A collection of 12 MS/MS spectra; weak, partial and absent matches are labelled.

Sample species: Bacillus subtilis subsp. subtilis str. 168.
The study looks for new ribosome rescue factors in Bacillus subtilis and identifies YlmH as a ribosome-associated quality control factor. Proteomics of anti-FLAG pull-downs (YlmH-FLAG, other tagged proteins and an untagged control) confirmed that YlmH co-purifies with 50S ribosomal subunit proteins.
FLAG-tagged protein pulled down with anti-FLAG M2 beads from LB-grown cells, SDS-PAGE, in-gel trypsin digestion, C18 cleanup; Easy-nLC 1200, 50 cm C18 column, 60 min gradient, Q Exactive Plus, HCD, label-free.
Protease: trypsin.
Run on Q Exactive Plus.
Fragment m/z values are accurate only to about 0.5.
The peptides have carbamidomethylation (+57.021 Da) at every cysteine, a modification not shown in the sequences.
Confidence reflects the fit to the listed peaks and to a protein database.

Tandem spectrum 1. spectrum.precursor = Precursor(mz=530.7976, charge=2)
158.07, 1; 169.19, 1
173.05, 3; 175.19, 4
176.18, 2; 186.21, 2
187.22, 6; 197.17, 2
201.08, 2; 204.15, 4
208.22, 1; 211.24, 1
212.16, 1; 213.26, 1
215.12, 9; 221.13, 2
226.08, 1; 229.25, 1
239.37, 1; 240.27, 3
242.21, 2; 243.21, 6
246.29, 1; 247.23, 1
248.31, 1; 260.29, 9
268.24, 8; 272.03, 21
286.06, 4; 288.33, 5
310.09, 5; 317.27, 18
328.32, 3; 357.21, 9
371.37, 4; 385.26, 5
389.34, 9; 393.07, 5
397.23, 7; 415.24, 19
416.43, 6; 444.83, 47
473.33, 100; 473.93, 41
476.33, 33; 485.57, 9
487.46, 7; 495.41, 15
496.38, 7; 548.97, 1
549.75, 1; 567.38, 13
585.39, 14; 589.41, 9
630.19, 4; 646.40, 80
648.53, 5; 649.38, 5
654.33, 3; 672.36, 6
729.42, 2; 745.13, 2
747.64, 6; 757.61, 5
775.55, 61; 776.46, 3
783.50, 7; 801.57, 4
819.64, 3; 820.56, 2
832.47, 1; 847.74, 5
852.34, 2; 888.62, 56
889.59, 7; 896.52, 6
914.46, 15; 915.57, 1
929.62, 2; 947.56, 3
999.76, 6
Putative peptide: ATLQ[+0.9840]GLSELK, high, 99%
Bonds covered: 9 of 9
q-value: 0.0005
Taxon: Bacillus subtilis
Marked peaks:
173.05  b2
242.21  y2-H2O
243.21  y2-NH3
260.29  y2
268.24  b3-H2O
371.37  y3-H2O
389.34  y3
397.23  b4-H2O
415.24  b4
416.43  b4 iso1
444.83  y8++
476.33  y4
495.41  y9++
567.38  b6-H2O
585.39  b6
589.41  y5
646.40  y6
654.33  b7-H2O
672.36  b7
775.55  y7
776.46  y7 iso1
783.50  b8-H2O
801.57  b8
888.62  y8
889.59  y8 iso1
896.52  b9-H2O
914.46  b9
915.57  b9 iso1

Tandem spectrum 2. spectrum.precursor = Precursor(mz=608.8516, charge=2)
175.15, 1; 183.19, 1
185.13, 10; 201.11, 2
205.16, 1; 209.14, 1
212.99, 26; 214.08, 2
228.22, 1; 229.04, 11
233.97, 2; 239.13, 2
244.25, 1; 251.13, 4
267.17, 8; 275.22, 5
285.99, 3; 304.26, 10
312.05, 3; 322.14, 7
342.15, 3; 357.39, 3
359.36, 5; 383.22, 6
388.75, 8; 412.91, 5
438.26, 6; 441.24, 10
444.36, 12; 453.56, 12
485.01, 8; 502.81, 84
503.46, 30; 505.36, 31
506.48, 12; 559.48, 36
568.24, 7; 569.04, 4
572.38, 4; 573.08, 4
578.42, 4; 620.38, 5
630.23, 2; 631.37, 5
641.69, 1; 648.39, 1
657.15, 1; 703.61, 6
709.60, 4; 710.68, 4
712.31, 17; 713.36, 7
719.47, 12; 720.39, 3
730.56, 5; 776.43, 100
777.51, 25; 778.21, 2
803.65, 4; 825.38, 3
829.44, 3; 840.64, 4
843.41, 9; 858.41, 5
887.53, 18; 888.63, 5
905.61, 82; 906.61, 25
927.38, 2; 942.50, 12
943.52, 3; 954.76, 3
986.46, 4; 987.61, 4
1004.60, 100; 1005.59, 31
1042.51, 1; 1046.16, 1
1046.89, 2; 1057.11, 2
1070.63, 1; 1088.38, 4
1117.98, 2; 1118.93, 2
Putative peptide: VLVEGVN[+0.9840]MVKK, high, 99%
Bonds covered: 10 of 10
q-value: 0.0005
Taxon: Bacillus subtilis
Marked peaks:
185.13  a2
212.99  b2
275.22  y2
388.75  y7++
441.24  b4
444.36  y8-H2O++
453.56  y8++
502.81  y9++
505.36  y4
506.48  y4 iso1
559.48  y10++
620.38  y5
712.31  b7
713.36  b7 iso1
719.47  y6
720.39  y6 iso1
776.43  y7
777.51  y7 iso1
825.38  b8-H2O
843.41  b8
887.53  y8-H2O
888.63  y8-H2O iso1
905.61  y8
906.61  y8 iso1
942.50  b9
943.52  b9 iso1
986.46  y9-H2O
1004.60  y9
1005.59  y9 iso1
1070.63  b10

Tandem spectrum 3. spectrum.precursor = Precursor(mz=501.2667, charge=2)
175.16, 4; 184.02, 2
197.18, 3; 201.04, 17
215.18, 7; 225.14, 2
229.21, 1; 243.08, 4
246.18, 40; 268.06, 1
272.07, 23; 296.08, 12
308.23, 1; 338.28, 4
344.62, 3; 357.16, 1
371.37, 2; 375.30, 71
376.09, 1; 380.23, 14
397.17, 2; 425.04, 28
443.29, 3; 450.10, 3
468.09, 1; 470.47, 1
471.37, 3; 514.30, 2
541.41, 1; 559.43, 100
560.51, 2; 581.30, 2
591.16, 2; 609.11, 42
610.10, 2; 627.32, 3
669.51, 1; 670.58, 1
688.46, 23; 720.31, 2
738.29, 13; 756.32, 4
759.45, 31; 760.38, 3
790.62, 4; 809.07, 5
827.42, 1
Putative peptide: Q[+0.9840]IAEALEAR, high, 99%
Bonds covered: 7 of 8
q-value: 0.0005
Taxon: Bacillus subtilis
Marked peaks:
175.16  y1
215.18  a2
225.14  b2-H2O
243.08  b2
246.18  y2
296.08  b3-H2O
375.30  y3
380.23  y7++
425.04  b4-H2O
443.29  b4
471.37  y4-NH3
514.30  b5
559.43  y5
560.51  y5 iso1
627.32  b6
688.46  y6
738.29  b7-H2O
756.32  b7
759.45  y7
760.38  y7 iso1

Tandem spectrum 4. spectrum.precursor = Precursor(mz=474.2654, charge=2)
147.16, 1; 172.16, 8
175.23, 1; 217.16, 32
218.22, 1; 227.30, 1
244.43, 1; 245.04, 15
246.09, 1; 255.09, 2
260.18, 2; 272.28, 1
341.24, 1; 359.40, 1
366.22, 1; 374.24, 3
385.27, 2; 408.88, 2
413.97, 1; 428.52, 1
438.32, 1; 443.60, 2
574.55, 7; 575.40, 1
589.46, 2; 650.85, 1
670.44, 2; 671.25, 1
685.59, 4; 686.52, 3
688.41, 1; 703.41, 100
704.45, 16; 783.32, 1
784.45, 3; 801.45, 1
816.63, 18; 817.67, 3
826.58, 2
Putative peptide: MIENTVIK, high, 99%
Bonds covered: 3 of 7
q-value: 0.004
Taxon: Bacillus subtilis
Marked peaks:
217.16  a2
245.04  b2
374.24  b3
408.88  y7++
574.55  y5
575.40  y5 iso1
685.59  y6-H2O
703.41  y6
704.45  y6 iso1
784.45  b7-NH3
816.63  y7
817.67  y7 iso1

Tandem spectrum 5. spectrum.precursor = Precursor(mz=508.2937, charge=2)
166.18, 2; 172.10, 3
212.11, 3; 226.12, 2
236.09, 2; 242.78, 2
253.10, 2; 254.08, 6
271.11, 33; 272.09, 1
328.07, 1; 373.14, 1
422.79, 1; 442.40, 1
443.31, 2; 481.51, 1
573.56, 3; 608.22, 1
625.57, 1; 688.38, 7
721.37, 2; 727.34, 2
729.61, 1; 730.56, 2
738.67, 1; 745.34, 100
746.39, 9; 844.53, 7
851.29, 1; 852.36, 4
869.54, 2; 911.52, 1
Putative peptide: NGVGN[+0.9840]SILIK, high, 98%
Bonds covered: 4 of 9
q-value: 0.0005
Taxon: Bacillus subtilis
Marked peaks:
172.10  b2
254.08  b3-NH3
271.11  b3
573.56  y5
688.38  y6
745.34  y7
746.39  y7 iso1
844.53  y8
852.36  b9-NH3

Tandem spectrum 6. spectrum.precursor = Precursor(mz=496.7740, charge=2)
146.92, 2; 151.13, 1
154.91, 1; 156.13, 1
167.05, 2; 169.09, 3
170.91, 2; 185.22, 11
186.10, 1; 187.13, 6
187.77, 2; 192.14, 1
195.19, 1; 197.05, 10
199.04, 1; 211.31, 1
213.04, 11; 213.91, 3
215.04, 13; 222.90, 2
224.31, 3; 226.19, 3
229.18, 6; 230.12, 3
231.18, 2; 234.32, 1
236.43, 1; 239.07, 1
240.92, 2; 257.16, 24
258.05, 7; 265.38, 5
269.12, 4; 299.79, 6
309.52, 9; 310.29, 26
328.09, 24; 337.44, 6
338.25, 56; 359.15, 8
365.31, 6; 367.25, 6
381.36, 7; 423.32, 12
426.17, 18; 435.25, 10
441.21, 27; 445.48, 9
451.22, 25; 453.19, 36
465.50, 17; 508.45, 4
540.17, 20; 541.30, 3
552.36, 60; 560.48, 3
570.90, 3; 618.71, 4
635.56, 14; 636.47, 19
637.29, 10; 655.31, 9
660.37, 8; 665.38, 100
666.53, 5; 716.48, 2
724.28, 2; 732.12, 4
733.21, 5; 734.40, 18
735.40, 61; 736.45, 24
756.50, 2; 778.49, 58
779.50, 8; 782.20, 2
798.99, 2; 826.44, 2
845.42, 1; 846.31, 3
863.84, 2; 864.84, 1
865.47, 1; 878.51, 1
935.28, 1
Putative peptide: [+26.0157]-STIIVDYR, medium, 80%
Marked peaks:
187.13  a2
197.05  b2-H2O
215.04  b2
310.29  b3-H2O
328.09  b3
338.25  y2
423.32  b4-H2O
435.25  y3-H2O
441.21  b4
453.19  y3
540.17  b5
541.30  b5 iso1
552.36  y4
655.31  b6
665.38  y5
666.53  y5 iso1
778.49  y6
779.50  y6 iso1

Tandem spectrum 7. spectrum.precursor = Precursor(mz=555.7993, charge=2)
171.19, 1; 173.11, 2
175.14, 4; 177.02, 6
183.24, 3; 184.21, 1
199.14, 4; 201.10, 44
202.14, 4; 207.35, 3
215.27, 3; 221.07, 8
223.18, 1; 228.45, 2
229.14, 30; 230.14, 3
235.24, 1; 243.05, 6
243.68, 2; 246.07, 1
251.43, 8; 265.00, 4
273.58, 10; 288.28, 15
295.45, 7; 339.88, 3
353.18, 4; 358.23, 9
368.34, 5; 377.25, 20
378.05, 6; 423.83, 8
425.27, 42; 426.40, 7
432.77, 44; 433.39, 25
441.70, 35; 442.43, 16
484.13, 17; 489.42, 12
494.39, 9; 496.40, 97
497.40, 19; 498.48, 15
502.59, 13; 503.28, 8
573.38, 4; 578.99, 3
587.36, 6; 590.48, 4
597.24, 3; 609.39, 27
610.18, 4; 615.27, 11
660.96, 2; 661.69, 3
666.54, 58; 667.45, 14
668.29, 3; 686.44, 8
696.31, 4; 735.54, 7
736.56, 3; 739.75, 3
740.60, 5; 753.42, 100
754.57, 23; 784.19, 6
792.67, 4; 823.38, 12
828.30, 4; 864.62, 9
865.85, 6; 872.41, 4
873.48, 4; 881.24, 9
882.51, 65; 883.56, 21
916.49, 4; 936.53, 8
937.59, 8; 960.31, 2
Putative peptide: N[+0.9840]IESGIAHIR, high, 98%
Bonds covered: 8 of 9
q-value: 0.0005
Taxon: Bacillus subtilis
Marked peaks:
175.14  y1
201.10  a2
229.14  b2
288.28  y2
358.23  b3
377.25  y7++
425.27  y3
426.40  y3 iso1
432.77  y8-H2O++
441.70  y8++
484.13  b5-H2O
489.42  y9-H2O++
496.40  y4
497.40  y4 iso1
587.36  a6
597.24  b6-H2O
609.39  y5
615.27  b6
666.54  y6
667.45  y6 iso1
686.44  b7
735.54  y7-H2O
736.56  y7-H2O iso1
753.42  y7
754.57  y7 iso1
823.38  b8
882.51  y8
883.56  y8 iso1
936.53  b9

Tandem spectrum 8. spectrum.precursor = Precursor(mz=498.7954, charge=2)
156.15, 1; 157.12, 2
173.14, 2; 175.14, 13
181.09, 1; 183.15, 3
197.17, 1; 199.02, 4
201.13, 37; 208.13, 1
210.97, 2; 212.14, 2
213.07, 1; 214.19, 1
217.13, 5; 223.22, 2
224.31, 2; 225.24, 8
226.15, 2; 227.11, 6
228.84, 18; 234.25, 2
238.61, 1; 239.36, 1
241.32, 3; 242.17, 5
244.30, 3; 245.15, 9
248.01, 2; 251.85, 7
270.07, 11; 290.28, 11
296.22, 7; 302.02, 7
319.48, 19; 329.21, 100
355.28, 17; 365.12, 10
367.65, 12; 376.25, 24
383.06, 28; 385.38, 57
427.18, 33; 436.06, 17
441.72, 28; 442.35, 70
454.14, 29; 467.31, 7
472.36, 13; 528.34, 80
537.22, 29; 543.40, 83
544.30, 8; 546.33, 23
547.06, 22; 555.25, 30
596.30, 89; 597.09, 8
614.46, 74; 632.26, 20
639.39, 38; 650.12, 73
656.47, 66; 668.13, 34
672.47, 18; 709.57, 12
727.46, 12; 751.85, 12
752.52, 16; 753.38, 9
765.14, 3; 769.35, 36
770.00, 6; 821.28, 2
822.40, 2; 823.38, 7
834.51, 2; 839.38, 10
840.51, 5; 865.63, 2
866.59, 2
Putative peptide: [+42.0106]-GGLIATLPGR, medium, 65%
Marked peaks:
175.14  y1
242.17  a3
270.07  b3
329.21  y3
355.28  a4 or y7-H2O++
365.12  b4-H2O
383.06  b4
442.35  y4
454.14  b5
537.22  b6-H2O
543.40  y5
544.30  y5 iso1
555.25  b6
614.46  y6
668.13  b7
727.46  y7

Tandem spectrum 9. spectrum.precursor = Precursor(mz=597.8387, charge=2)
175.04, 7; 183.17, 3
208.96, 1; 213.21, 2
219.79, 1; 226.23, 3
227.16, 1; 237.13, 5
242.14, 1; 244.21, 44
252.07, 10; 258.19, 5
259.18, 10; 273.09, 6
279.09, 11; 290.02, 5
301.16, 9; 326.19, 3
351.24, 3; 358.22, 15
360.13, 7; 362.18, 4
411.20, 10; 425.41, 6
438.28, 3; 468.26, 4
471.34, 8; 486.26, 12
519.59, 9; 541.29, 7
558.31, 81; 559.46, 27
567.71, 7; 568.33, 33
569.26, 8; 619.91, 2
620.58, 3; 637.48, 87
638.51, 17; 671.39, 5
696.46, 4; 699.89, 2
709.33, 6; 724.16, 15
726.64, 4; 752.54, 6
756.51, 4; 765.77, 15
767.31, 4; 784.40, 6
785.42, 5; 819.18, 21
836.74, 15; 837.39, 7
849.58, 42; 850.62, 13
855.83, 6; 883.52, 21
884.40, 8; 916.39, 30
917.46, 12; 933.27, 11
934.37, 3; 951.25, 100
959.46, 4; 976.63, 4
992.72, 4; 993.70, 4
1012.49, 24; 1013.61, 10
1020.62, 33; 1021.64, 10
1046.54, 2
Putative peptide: [+26.0157]-RYPDLIVHR, medium, 80%
Marked peaks:
175.04  y1
183.17  b1
411.20  y3
541.29  b4-NH3
558.31  b4
559.46  b4 iso1
637.48  y5
638.51  y5 iso1
671.39  b5
752.54  y6
756.51  a6
784.40  b6
849.58  y7
850.62  y7 iso1
883.52  b7
884.40  b7 iso1
1012.49  y8
1013.61  y8 iso1
1020.62  b8
1021.64  b8 iso1

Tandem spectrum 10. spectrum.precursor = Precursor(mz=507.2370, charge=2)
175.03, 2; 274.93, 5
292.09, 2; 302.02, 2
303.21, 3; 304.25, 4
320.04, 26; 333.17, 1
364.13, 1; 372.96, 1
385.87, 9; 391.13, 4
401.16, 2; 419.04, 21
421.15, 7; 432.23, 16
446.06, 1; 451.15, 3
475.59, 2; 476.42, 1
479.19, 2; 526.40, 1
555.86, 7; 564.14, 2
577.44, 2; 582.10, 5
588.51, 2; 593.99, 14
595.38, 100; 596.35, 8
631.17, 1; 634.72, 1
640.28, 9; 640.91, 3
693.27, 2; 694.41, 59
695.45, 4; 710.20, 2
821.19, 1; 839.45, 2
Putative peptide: DGFVYQQ[+0.9840]R, fairly high, 90%; DGFVYQ[+0.9840]QR, very low, 10%
Bonds covered: 5 of 7
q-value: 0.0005
Taxon: Bacillus subtilis
Marked peaks for the leading candidate:
304.25  y2
320.04  b3
391.13  a4
419.04  b4
421.15  y6++
432.23  y3
564.14  b5-H2O
582.10  b5
595.38  y4
596.35  y4 iso1
694.41  y5
695.45  y5 iso1

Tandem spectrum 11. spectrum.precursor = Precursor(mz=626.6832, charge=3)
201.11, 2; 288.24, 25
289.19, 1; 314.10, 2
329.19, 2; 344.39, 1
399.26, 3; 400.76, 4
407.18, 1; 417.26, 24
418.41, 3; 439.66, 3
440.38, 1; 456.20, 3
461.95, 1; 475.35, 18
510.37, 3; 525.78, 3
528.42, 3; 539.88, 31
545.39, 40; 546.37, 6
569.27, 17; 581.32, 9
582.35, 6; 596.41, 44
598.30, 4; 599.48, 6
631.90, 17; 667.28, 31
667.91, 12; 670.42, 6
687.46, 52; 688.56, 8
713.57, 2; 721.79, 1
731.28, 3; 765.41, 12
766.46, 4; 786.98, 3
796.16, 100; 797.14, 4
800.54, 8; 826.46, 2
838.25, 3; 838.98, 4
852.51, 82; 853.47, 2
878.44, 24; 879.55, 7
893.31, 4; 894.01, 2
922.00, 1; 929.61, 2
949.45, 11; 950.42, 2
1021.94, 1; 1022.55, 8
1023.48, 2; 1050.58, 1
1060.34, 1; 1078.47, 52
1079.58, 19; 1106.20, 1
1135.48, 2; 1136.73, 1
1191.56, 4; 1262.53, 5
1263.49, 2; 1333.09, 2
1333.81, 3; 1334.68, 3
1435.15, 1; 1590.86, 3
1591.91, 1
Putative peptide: [+27.9949]-KPDSLPVLAELAAQEIR, medium, 80%
Marked peaks:
288.24  y2
399.26  y3-H2O
400.76  y7++
417.26  y3
418.41  y3 iso1
439.66  b8++
456.20  b4
475.35  b9++
528.42  y4-NH3
539.88  b10++
545.39  y4
546.37  y4 iso1
569.27  b5
596.41  b11++
631.90  b12++
667.28  b13++
670.42  y6-NH3
687.46  y6
688.56  y6 iso1
731.28  b14++
765.41  b7
766.46  b7 iso1
786.98  b15-H2O++
796.16  b15++
800.54  y7
852.51  b16++
878.44  b8
879.55  b8 iso1
929.61  y8
949.45  b9
950.42  b9 iso1
1078.47  b10
1079.58  b10 iso1
1191.56  b11
1262.53  b12
1263.49  b12 iso1
1333.81  b13
1590.86  b15
1591.91  b15 iso1

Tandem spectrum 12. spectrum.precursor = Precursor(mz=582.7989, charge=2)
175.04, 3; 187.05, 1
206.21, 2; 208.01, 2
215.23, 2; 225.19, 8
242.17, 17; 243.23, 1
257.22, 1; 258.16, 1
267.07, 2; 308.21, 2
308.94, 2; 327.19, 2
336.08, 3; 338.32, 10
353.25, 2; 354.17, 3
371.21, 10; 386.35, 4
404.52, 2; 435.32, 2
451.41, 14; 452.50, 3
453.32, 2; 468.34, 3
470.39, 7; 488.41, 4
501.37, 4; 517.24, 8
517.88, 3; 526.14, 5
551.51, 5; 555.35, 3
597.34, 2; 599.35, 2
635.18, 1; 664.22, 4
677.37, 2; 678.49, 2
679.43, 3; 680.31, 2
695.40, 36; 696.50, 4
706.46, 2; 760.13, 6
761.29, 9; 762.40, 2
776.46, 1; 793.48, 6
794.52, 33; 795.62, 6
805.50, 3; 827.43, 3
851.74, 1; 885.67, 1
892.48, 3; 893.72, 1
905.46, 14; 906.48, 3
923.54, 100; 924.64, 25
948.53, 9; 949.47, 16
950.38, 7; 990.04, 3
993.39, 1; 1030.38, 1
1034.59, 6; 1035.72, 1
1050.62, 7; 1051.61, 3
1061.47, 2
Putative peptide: LQEVEDLYR, high, 99%
Bonds covered: 6 of 8
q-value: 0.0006
Taxon: Bacillus subtilis
Marked peaks:
225.19  b2-NH3
242.17  b2
338.32  y2
353.25  b3-H2O
354.17  b3-NH3
371.21  b3
451.41  y3
452.50  y3 iso1
470.39  b4
599.35  b5
695.40  y5
794.52  y6
795.62  y6 iso1
827.43  b7
905.46  y7-H2O
923.54  y7
924.64  y7 iso1
1034.59  y8-NH3
1035.72  y8-NH3 iso1